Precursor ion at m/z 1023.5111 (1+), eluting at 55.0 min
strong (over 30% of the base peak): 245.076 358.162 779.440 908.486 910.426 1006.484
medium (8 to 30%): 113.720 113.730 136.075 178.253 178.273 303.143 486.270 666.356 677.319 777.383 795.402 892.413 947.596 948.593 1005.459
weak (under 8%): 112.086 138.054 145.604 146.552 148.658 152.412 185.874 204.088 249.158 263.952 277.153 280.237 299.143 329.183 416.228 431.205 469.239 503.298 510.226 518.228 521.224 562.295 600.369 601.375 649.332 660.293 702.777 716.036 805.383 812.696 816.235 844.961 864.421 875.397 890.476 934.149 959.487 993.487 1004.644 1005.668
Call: DELYRQSL
Confidence in the match: almost certain, 99%
Modified residues: none
Formula: C44H70N12O16
Monoisotopic mass: 1022.5033 Da
Share of listed intensity explained: 53%
Cleavages seen: 7 of 7
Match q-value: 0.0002
Source protein: Induced myeloid leukemia cell differentiation protein Mcl-1 (MCL1, Q07820)
Protein positions: 172-179
Taxon: Homo sapiens
Order taken from the database: none
Peak annotations:
| m/z | ion |
|---|---|
| 112.086 | imm. R-NH3 |
| 136.075 | imm. Y |
| 245.076 | b(2) |
| 249.158 | LY-CO internal |
| 277.153 | LY internal |
| 329.183 | y(3)-H2O |
| 358.162 | b(3) |
| 486.270 | y(4)-NH3 |
| 503.298 | y(4) |
| 521.224 | b(4) |
| 562.295 | ELYR internal |
| 649.332 | y(5)-NH3 |
| 660.293 | b(5)-NH3 |
| 666.356 | y(5) |
| 677.319 | b(5) |
| 777.383 | a(6) |
| 779.440 | y(6) |
| 805.383 | b(6) |
| 864.421 | a(7) |
| 875.397 | b(7)-NH3 |
| 890.476 | y(7)-H2O |
| 892.413 | b(7) |
| 908.486 | y(7) |
| 1006.484 | prec-NH3 |

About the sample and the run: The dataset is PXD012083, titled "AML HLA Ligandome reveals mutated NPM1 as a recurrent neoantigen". The sample under study is from Homo sapiens. Experimental condition: clinical group: acute myeloid leukemia; extract: HLA-bound peptides (immunoprecipitation). Proteolytic digestion was not part of the sample preparation. The data were collected using HCD fragmentation.